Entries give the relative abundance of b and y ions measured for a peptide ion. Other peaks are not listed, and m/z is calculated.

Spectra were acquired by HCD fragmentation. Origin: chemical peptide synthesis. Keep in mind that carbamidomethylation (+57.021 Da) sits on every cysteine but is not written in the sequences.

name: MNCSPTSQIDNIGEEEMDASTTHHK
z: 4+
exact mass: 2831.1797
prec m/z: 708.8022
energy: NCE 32
"M/Z","relative abundance","annotation"
"147.113","14","y1"
"246.091","25","b2"
"284.172","30","y2"
"343.159","20","y9³⁺"
"391.201","6","y7²⁺"
"406.121","19","b3"
"421.231","16","y3"
"429.187","3","y11³⁺"
"448.715","2","y8²⁺"
"493.153","28","b4"
"514.235","5","y9²⁺"
"522.278","15","y4"
"578.756","8","y10²⁺"
"590.206","5","b5"
"623.326","17","y5"
"643.278","21","y11²⁺"
"707.799","9","y12²⁺"
"710.358","35","y6"
"736.310","100","y13²⁺"
"778.286","6","b7"
"781.395","42","y7"
"792.852","23","y14²⁺"
"849.873","20","y15²⁺"
"896.422","43","y8"
"906.344","25","b8"
"907.386","45","y16²⁺"
"963.929","13","y17²⁺"
"1027.463","33","y9"
"1071.474","5","y19²⁺"
"1134.455","4","b10"
"1156.505","16","y10"
"1170.524","4","y21²⁺"
"1248.498","5","b11"
"1285.548","14","y11"
"1414.590","5","y12"
"1471.612","24","y13"

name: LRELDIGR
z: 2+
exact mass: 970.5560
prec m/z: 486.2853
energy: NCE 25
"M/Z","relative abundance","annotation"
"175.119","7","y1"
"232.140","2","y2"
"270.192","3","b2"
"314.177","1","b5²⁺"
"345.224","100","y3"
"399.229","2","b7²⁺"
"399.235","2","b3"
"429.743","2","y7²⁺"
"460.251","2","y4"
"512.319","1","b4"
"573.336","3","y5"
"627.346","83","b5"
"702.378","9","y6"
"740.430","4","b6"
"797.452","5","b7"

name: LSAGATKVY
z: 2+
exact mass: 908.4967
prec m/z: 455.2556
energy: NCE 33
"M/Z","relative abundance","annotation"
"182.081","52","y1"
"201.123","100","b2"
"272.160","2","b3"
"281.150","15","y2"
"291.168","3","y5²⁺"
"329.182","4","b4"
"355.198","9","y7²⁺"
"398.714","2","y8²⁺"
"409.245","53","y3"
"501.267","3","b6"
"510.292","72","y4"
"581.329","22","y5"
"629.362","10","b7"
"638.351","88","y6"
"709.388","78","y7"
"728.430","17","b8"
"796.420","85","y8"

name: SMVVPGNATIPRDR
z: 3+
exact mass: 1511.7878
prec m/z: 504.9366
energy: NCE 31
"M/Z","relative abundance","annotation"
"175.119","6","y1"
"219.080","20","b2"
"290.146","1","y2"
"318.148","16","b3"
"379.219","1","y6²⁺"
"414.738","1","y7²⁺"
"417.217","1","b4"
"471.759","1","y8²⁺"
"500.270","4","y9²⁺"
"543.300","3","y4"
"548.797","100","y10²⁺"
"598.331","27","y11²⁺"
"647.865","29","y12²⁺"
"656.384","1","y5"
"757.432","1","y6"
"828.469","1","y7"
"999.533","1","y9"
"1096.586","1","y10"

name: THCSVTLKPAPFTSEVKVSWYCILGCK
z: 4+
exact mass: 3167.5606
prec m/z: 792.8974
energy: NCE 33
"M/Z","relative abundance","annotation"
"147.113","21","y1"
"239.114","100","b2"
"307.143","17","y2"
"364.165","47","y3"
"399.145","25","b3"
"477.249","39","y4"
"486.177","11","b4"
"585.245","18","b5"
"590.333","16","y5"
"686.293","16","b6"
"707.354","12","y11²⁺"
"720.869","5","b13²⁺"
"750.364","28","y6"
"764.385","8","b14²⁺"
"799.377","22","b7"
"821.410","6","y13²⁺"
"828.906","8","b15²⁺"
"878.440","12","b16²⁺"
"913.427","28","y7"
"915.450","20","y15²⁺"
"927.472","7","b8"
"977.492","5","y25³⁺"
"1037.510","28","y17²⁺"
"1099.506","16","y8"
"1121.555","19","y19²⁺"
"1186.538","42","y9"
"1285.607","24","y10"
"1413.702","10","y11"
"1512.770","5","y12"

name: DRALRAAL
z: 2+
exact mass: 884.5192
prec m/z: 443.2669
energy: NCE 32
"M/Z","relative abundance","annotation"
"132.102","12","y1"
"203.139","6","y2"
"272.135","4","b2"
"274.176","1","y3"
"306.682","12","b5²⁺"
"307.703","1","y6²⁺"
"342.201","3","b6²⁺"
"343.172","2","b3"
"377.720","6","b7²⁺"
"385.753","100","y7²⁺"
"430.277","5","y4"
"456.257","4","b4"
"543.361","6","y5"
"614.398","18","y6"

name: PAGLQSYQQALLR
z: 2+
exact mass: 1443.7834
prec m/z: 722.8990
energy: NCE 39
"M/Z","relative abundance","annotation"
"169.097","62","b2"
"175.119","76","y1"
"226.119","100","b3"
"288.203","10","y2"
"339.203","15","b4"
"401.287","6","y3"
"472.324","7","y4"
"600.383","10","y5"
"728.441","13","y6"
"891.505","25","y7"
"978.537","44","y8"
"1106.595","34","y9"
"1219.679","6","y10"
"1276.701","21","y11"
"1347.738","13","y12"

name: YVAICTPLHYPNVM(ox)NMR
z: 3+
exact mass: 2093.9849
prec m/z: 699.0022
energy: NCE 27
"M/Z","relative abundance","annotation"
"175.119","2","y1"
"263.139","30","b2"
"334.176","24","b3"
"439.205","3","y7²⁺"
"447.260","2","b4"
"589.266","5","y9²⁺"
"607.291","3","b5"
"694.334","17","y11²⁺"
"744.858","15","y12²⁺"
"824.873","41","y13²⁺"
"877.402","20","y7"
"881.415","23","y14²⁺"
"916.934","100","y15²⁺"
"966.468","8","y16²⁺"
"1040.465","10","y8"
"1177.524","3","y9"
"1387.661","6","y11"

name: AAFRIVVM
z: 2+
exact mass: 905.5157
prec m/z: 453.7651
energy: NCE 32
"M/Z","relative abundance","annotation"
"143.081","9","b2"
"150.058","63","y1"
"223.629","1","b4²⁺"
"249.127","21","y2"
"280.171","3","b5²⁺"
"446.251","21","b4"
"559.335","40","b5"
"617.380","5","y5"
"658.404","100","b6"
"757.472","43","b7"
"764.449","33","y6"
"835.486","8","y7"

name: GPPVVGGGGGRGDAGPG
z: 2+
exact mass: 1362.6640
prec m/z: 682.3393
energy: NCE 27
"M/Z","relative abundance","annotation"
"155.081","29","b2"
"173.092","14","y2"
"230.114","6","y3"
"252.134","26","b3"
"301.151","1","y4"
"351.203","33","b4"
"450.271","44","b5"
"473.199","1","y6"
"507.293","11","b6"
"532.268","1","b13²⁺"
"564.314","4","b7"
"567.786","2","b14²⁺"
"596.297","3","b15²⁺"
"605.302","11","y15²⁺"
"621.336","2","b8"
"629.300","1","y7"
"644.823","2","b16²⁺"
"653.829","12","y16²⁺"
"678.357","1","b9"
"686.322","2","y8"
"743.343","4","y9"
"800.365","9","y10"
"857.386","23","y11"
"891.480","2","b11"
"914.407","100","y12"
"948.501","1","b12"
"1013.476","50","y13"
"1063.528","3","b13"
"1112.544","9","y14"
"1134.565","4","b14"
"1191.587","9","b15"
"1209.597","46","y15"